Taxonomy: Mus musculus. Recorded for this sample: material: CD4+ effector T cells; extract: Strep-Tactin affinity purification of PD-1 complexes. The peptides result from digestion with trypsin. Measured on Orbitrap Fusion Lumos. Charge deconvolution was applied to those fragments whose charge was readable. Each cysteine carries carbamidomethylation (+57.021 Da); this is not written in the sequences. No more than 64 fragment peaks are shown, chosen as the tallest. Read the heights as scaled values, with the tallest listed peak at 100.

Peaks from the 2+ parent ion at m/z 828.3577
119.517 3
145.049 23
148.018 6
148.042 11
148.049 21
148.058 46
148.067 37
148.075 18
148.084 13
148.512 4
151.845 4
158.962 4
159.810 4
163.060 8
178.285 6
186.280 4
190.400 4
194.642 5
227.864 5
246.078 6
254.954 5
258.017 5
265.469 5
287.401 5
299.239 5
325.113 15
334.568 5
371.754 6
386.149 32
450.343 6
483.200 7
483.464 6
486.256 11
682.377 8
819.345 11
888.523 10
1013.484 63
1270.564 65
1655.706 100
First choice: CPAGEDWWYMGKR
Confidence: 0.60
Not ruled out: nothing close
Observed mass: 1654.701 Da
Fragment assignments: 386.149 b4, 819.345 prec-18^2+, 1270.564 y9, 1655.706 prec